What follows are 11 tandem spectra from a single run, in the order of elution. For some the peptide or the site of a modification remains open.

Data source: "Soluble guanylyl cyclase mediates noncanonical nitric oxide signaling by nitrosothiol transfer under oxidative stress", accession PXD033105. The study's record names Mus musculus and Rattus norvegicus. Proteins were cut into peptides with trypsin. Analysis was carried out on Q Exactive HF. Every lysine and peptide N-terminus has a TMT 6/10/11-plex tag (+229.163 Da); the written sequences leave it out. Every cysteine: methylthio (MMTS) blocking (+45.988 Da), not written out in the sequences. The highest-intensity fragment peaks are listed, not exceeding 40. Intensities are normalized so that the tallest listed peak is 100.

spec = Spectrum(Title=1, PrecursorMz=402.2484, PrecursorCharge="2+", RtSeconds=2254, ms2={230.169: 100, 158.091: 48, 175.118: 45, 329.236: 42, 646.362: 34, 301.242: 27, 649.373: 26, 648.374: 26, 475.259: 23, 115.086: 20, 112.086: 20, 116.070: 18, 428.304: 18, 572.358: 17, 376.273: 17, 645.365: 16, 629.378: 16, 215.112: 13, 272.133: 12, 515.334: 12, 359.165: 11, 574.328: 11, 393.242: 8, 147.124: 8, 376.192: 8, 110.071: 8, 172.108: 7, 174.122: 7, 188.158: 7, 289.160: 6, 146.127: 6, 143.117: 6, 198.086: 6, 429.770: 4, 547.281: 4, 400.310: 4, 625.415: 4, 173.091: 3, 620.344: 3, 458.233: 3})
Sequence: unassigned
Measured neutral mass: 802.482 Da

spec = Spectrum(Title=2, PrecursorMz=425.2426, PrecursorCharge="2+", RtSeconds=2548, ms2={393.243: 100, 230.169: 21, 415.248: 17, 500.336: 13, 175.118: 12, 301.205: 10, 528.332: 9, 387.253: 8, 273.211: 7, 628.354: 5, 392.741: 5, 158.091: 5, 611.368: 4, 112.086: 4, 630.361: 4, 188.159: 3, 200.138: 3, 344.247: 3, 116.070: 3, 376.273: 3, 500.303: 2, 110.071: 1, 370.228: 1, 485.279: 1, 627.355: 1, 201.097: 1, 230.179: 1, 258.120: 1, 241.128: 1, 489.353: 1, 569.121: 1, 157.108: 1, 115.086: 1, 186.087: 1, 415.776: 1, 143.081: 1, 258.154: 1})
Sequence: no confident match
Measured neutral mass: 848.471 Da

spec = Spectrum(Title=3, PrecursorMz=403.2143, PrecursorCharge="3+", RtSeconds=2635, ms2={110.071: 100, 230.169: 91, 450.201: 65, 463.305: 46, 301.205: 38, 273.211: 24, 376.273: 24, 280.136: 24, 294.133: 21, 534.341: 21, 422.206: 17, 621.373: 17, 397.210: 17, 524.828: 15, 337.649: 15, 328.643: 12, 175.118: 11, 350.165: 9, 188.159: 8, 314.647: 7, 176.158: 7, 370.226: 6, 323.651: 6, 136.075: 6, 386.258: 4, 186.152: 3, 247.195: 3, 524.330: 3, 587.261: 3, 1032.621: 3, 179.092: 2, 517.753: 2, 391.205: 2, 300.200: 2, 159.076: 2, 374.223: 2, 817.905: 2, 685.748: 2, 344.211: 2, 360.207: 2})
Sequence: ACHSASK, 0.90
Molecular formula: C44[13C]8H88N12[15N]2O14S2
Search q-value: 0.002
Measured neutral mass: 1206.621 Da
Labelled peaks: {"376.273": "y(1)", "463.305": "y(2)", "534.341": "y(3)", "621.373": "y(4)", "301.205": "b(1)", "450.201": "b(2)", "587.261": "b(3)", "294.133": "b(3)++", "337.649": "b(4)++", "328.643": "b(4)-H2O++", "273.211": "a(1)", "422.206": "a(2)", "397.210": "parent-H2O+++", "159.076": "internal-SA", "110.071": "Imm-H", "230.169": "cleaved tag"}

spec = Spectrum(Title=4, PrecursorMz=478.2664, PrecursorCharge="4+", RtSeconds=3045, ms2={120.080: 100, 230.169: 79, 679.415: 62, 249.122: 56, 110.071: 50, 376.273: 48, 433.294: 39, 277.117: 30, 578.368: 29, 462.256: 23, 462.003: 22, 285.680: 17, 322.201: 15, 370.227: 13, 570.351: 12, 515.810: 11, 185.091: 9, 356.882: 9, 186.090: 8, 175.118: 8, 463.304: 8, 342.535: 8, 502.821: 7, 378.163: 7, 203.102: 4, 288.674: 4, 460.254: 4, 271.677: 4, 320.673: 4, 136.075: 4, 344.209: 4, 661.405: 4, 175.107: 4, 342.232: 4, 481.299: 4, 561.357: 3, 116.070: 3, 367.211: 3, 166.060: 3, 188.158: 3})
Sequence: none found
Measured neutral mass: 1909.036 Da

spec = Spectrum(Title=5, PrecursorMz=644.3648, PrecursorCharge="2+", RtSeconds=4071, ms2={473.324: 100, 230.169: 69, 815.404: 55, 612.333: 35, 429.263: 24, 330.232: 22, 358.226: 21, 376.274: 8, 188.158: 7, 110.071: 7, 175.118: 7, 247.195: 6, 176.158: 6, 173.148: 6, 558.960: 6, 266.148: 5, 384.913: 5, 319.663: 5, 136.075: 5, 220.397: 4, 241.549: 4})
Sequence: QAVDGDPK, 0.70; else none of these, 0.30
Measured neutral mass: 1286.715 Da
Labelled peaks: {"376.274": "y(1)", "473.324": "y(2)", "358.226": "b(1)", "429.263": "b(2)", "815.404": "b(6)", "330.232": "a(1)", "230.169": "cleaved tag"}

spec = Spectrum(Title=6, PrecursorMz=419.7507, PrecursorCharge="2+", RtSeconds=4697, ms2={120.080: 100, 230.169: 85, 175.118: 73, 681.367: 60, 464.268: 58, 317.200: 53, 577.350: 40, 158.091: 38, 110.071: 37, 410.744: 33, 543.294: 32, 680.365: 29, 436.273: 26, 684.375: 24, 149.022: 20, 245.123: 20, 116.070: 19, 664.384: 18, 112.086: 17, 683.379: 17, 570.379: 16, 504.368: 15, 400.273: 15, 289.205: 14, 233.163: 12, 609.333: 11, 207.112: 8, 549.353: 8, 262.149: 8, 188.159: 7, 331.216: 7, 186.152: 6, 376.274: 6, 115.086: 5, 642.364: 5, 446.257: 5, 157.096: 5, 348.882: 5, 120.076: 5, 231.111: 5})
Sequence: no reliable match
Measured neutral mass: 837.487 Da

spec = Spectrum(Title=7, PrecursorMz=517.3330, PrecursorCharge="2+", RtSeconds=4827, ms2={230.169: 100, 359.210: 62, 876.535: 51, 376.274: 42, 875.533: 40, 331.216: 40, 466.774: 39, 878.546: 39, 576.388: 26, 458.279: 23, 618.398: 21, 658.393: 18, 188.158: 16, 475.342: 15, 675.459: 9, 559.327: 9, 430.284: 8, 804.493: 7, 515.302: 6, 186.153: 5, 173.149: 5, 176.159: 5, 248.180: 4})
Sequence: unknown
Measured neutral mass: 1032.651 Da

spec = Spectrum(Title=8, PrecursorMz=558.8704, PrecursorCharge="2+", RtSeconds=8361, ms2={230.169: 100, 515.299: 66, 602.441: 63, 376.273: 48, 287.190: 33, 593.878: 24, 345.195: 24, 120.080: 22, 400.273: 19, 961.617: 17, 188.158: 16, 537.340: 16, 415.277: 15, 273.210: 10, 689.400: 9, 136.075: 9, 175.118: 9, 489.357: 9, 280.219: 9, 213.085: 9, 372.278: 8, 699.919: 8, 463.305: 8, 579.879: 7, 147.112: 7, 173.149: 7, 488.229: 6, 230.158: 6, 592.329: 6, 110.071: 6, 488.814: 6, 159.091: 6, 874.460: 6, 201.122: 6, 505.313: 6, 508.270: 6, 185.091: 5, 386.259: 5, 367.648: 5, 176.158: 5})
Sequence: no confident match
Measured neutral mass: 1115.726 Da

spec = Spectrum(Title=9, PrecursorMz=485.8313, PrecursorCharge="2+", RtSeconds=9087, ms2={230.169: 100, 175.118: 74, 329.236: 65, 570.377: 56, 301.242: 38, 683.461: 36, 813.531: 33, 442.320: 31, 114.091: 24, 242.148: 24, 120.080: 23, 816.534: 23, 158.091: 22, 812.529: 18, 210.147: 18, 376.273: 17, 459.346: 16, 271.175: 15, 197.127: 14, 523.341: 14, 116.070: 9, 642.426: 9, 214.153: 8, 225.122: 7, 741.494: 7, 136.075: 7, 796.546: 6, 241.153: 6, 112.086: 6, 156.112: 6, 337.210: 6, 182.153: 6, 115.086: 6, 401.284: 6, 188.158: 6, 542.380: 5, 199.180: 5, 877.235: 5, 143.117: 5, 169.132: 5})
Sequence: VLAGLIR, 0.60; else none of these, 0.40
Measured neutral mass: 969.648 Da
Labelled peaks: {"175.118": "y(1)", "401.284": "y(3)", "642.426": "y(6)", "329.236": "b(1)", "442.320": "b(2)", "570.377": "b(4)", "683.461": "b(5)", "796.546": "b(6)", "158.091": "y(1)-NH3", "271.175": "y(2)-NH3", "301.242": "a(1)", "542.380": "a(4)", "242.148": "internal-LAG", "112.086": "Imm-R-NH3", "230.169": "cleaved tag"}

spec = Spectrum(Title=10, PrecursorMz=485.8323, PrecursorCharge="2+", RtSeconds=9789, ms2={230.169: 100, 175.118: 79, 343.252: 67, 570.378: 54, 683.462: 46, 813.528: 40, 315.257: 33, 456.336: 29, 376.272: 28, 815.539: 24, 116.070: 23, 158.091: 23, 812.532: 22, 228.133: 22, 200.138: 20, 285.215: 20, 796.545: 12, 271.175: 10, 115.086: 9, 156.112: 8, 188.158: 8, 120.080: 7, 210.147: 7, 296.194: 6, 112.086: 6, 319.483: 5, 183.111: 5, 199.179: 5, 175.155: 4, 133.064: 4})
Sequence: none found
Measured neutral mass: 969.650 Da

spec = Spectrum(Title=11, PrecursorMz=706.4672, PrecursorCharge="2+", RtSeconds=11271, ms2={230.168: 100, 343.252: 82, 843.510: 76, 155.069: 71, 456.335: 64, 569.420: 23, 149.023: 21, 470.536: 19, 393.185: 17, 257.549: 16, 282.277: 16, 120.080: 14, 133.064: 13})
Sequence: unknown
Measured neutral mass: 1410.920 Da